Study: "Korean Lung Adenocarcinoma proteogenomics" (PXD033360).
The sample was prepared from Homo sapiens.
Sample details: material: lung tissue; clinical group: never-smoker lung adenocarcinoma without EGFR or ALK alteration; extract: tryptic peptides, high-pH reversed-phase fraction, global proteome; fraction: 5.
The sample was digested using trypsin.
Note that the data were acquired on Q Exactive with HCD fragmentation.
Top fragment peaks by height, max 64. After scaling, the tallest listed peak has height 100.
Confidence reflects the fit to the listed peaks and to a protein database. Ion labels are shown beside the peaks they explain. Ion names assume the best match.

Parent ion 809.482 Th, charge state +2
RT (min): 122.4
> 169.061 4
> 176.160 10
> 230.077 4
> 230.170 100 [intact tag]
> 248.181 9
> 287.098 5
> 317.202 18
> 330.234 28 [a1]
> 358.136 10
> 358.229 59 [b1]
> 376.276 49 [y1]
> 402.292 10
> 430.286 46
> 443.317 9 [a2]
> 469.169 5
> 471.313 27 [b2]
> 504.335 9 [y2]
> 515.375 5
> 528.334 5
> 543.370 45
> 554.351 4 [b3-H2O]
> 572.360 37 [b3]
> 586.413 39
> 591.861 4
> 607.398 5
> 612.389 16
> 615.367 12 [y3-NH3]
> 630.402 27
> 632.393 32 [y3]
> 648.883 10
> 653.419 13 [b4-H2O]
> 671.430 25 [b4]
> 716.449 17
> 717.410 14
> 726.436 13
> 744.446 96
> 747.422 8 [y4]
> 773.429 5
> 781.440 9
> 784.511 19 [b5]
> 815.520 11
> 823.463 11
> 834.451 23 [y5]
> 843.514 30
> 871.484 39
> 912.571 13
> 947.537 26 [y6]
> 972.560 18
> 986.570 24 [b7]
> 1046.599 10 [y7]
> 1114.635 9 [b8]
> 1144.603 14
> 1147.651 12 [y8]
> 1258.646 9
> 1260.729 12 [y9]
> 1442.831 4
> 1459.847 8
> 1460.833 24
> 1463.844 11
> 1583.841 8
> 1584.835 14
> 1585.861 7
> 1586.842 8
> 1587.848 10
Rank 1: [+229.1629]-QLTVLSDQQK[+229.1629]
ID confidence: high, 99%
PTMs: a TMT 6/10/11-plex tag on the N-terminus and a TMT 6/10/11-plex tag on K10; Backbone bonds with an ion: 9 of 9; From protein: Exportin-T (XPOT, O43592); Protein positions: 360-369; Taxon: Homo sapiens; Neutral mass: 1616.949 Da; Order not shown by the fragments: none